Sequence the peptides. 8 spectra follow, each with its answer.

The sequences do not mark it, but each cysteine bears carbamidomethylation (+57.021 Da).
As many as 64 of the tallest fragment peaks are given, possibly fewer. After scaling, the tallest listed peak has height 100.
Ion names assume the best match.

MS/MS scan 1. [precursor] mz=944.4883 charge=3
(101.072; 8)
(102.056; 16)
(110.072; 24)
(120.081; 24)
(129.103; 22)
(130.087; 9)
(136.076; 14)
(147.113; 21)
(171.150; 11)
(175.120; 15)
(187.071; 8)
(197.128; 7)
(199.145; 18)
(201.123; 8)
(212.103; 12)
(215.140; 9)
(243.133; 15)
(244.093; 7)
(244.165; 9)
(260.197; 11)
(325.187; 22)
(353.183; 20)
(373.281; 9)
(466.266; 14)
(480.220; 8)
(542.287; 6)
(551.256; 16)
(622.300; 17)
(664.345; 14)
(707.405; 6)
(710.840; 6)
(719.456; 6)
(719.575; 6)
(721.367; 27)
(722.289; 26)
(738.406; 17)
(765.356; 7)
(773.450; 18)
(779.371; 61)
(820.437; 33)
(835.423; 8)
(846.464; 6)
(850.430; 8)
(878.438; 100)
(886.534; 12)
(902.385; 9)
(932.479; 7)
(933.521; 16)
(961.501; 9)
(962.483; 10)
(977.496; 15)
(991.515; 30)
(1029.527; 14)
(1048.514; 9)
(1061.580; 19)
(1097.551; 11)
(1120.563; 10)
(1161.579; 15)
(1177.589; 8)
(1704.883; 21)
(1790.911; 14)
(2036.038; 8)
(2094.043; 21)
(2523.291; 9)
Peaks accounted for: y1 = 175.12, y5 = 622.30, y6 = 721.37, y7 = 820.44, y8 = 933.52, y9 = 1061.58, y19 = 2094.04, b2 = 187.07, b5 = 542.29, b7 = 738.41, a1 = 102.06, Imm-Q = 101.07
Best match: EGLLEPVPPPEDADPTIQLVVSSCLR (prob. 0.90)

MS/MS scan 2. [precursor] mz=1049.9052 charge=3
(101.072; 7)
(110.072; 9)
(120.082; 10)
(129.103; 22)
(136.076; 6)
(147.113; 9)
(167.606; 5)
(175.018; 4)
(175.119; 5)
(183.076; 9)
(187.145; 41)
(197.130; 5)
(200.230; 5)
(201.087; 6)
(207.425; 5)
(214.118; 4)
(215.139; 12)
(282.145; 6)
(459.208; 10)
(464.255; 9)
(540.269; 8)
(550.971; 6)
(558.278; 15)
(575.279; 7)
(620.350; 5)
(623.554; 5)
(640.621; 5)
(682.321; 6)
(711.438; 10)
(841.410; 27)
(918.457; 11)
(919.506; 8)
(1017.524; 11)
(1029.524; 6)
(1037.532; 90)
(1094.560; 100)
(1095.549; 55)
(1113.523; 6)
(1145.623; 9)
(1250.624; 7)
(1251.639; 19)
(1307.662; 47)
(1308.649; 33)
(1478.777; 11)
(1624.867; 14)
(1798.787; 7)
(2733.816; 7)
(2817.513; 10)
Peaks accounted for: y1 = 147.11, y4 = 464.26, y7 = 841.41, y9 = 1037.53, y10 = 1094.56, y12 = 1250.62, y13 = 1307.66, b2 = 215.14, b4 = 459.21, b5 = 558.28, b8 = 918.46, b9 = 1017.52, b10 = 1145.62, y1-H2O = 129.10, y5-H2O = 575.28, b2-H2O = 197.13, b5-H2O = 540.27, a2 = 187.15, int(VN) = 214.12, Imm-F = 120.08
Best match: TLEDVVNFVKPTTLLGLGGVGPVFTESMVK (prob. 0.90)

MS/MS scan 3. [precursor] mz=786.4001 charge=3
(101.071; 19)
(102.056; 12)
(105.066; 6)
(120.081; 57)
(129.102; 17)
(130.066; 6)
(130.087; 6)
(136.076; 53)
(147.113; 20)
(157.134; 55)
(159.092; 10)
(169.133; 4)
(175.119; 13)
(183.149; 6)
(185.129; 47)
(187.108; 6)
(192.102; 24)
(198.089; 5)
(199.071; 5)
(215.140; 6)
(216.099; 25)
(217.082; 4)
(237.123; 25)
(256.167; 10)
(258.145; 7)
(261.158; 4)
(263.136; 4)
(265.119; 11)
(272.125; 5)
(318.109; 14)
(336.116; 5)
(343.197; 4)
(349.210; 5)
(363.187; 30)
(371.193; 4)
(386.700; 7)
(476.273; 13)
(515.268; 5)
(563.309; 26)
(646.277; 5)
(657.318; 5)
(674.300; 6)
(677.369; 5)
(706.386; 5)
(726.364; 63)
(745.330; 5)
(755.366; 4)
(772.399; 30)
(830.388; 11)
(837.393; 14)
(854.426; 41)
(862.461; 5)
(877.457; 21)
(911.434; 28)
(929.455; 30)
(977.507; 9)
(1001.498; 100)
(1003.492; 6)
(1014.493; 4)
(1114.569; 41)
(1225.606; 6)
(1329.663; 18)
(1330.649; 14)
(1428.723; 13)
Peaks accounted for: y1 = 147.11, y3 = 363.19, y4 = 476.27, y5 = 563.31, y6 = 726.36, y7 = 854.43, y8 = 1001.50, y9 = 1114.57, y11 = 1329.66, y12 = 1428.72, b2 = 185.13, b3 = 256.17, b4 = 343.20, b9 = 830.39, b10 = 929.46, y1-H2O = 129.10, y1-NH3 = 130.09, y2-H2O = 258.15, y2-NH3++ = 130.07, y7-NH3 = 837.39, b8-H2O = 755.37, b10-H2O = 911.43, b13-H2O = 1225.61, a2 = 157.13, int(VS) = 187.11, int(SQ-H2O) = 198.09, int(SE-H2O) = 199.07, int(SQ) = 216.10, int(SE) = 217.08, int(LF) = 261.16, int(VDG) = 272.13, int(VDGV) = 371.19, Imm-Q = 101.07, Imm-E = 102.06, Imm-F = 120.08, Imm-Y = 136.08
Best match: ALASSEVDGVVSQLFQYSLSEK (prob. 0.98)

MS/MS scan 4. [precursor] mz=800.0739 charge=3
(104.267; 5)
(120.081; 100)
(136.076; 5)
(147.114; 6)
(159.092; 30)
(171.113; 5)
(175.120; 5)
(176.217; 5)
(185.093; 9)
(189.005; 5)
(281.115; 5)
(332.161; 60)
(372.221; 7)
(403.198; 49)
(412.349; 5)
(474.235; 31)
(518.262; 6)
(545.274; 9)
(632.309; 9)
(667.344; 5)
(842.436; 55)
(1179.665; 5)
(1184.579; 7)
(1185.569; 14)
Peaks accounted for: y1 = 147.11, y4 = 518.26, y7 = 842.44, y11 = 1184.58, b2 = 185.09, b3 = 332.16, b4 = 403.20, b5 = 474.24, b6 = 545.27, b7 = 632.31, int(GL) = 171.11, Imm-F = 120.08, Imm-W = 159.09
Best match: (ac)-AAFAAASPSIWVGGLDPNLNEQK (prob. 0.90)

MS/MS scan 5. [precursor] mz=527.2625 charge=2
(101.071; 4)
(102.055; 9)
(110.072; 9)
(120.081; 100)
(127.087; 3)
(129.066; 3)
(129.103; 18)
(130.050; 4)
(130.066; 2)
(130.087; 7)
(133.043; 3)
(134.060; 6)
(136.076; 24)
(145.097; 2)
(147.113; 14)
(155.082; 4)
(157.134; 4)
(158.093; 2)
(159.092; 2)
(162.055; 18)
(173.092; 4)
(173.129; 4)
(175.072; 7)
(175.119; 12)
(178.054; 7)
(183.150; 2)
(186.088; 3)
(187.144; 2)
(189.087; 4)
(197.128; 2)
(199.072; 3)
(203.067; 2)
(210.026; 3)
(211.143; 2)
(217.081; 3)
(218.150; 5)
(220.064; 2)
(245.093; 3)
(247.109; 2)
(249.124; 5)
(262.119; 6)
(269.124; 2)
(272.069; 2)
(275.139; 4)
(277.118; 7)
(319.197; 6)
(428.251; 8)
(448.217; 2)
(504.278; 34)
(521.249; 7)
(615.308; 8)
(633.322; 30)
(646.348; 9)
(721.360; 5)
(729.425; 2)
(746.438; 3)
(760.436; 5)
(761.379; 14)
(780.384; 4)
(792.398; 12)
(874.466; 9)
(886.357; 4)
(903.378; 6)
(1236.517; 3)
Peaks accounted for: y1 = 175.12, y4 = 521.25, y6 = 721.36, y7 = 792.40, b2 = 262.12, y1-NH3 = 158.09, b2-NH3 = 245.09, b6-NH3 = 615.31, Imm-F = 120.08, Imm-C(cam) = 133.04
Best match: FNASIVCSR (prob. 0.95)

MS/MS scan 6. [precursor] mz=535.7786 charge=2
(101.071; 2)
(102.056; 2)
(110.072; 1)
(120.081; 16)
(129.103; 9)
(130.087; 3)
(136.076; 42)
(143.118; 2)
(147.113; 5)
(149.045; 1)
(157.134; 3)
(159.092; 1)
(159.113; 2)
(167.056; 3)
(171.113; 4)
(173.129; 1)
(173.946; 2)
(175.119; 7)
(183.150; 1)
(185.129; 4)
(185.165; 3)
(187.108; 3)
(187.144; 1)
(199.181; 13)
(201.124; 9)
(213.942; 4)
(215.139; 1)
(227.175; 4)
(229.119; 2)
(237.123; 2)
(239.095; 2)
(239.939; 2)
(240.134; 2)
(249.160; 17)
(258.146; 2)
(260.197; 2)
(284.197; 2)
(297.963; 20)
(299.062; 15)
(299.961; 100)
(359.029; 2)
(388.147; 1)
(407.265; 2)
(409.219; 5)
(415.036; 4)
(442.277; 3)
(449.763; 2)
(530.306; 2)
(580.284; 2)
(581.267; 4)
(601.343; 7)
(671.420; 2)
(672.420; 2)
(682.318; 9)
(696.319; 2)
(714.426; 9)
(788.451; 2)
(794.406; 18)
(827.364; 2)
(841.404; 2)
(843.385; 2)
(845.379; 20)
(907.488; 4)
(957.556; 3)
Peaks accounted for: y1 = 147.11, y2 = 260.20, y3 = 407.27, y7 = 794.41, y8 = 907.49, y1-H2O = 129.10, y1-NH3 = 130.09, a2 = 249.16, int(LGS-H2O) = 240.13, int(LGS) = 258.15, int(GSNE) = 388.15, Imm-E = 102.06, Imm-F = 120.08, Imm-Y = 136.08
Best match: YLGSNEFLK (prob. 0.98)

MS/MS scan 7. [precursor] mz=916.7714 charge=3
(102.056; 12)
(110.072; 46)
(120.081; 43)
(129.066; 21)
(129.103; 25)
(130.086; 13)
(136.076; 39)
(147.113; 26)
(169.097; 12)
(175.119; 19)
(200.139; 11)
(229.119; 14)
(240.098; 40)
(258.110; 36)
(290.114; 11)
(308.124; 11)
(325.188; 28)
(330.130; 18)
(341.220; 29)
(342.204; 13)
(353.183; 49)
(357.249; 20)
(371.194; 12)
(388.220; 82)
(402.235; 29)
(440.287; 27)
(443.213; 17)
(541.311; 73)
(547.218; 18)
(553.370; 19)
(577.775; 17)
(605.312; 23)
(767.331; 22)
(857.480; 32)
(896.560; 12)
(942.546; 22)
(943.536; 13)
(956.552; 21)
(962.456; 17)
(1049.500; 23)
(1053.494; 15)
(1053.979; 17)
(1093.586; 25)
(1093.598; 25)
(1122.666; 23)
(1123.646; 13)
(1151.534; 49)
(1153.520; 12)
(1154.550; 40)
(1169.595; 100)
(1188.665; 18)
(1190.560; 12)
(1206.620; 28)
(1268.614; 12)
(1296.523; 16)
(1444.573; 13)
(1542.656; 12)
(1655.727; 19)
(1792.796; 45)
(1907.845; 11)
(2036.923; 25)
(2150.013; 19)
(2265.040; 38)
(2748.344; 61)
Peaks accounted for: y1 = 147.11, y4 = 388.22, y11 = 1154.55, y11++ = 577.78, y18 = 2036.92, y19 = 2150.01, y20 = 2265.04, b2 = 258.11, b3 = 371.19, y1-H2O = 129.10, y1-NH3 = 130.09, b2-H2O = 240.10, b3-H2O = 353.18, a1 = 102.06, int(LLD) = 342.20, Imm-F = 120.08, Imm-Y = 136.08
Best match: EQLLDLENYSFEIPDRPEGDPSGK (prob. 0.90)

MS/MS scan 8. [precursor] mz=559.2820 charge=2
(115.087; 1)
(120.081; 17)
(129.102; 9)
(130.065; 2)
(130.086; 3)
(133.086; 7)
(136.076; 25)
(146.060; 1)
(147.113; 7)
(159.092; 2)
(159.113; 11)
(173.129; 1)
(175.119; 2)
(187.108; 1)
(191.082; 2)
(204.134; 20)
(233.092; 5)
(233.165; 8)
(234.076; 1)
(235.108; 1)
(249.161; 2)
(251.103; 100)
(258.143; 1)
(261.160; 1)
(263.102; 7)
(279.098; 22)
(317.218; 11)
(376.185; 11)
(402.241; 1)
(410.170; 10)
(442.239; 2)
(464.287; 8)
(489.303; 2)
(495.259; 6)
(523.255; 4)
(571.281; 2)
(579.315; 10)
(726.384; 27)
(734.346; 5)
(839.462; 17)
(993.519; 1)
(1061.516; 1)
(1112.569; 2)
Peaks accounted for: y1 = 147.11, y2 = 204.13, y3 = 317.22, y4 = 464.29, y5 = 579.32, y6 = 726.38, y7 = 839.46, b2 = 279.10, y1-H2O = 129.10, y1-NH3 = 130.09, y2-NH3 = 187.11, a2 = 251.10, int(LF-CO) = 233.17, int(FD-CO) = 235.11, int(LF) = 261.16, int(FD) = 263.10, int(LFD) = 376.19, int(FDF) = 410.17, int(LFDF) = 523.26, Imm-F = 120.08, Imm-Y = 136.08
Best match: DYLFDFIGK (prob. 0.99)

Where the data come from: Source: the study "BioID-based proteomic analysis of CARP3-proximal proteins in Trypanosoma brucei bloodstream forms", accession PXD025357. The sample originates from Trypanosoma brucei. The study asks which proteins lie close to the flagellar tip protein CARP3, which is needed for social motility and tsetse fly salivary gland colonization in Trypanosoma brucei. Proteolysis was carried out with trypsin. The spectra were recorded on Q Exactive. Where isotope peaks gave a fragment's charge, it was converted to its singly charged m/z.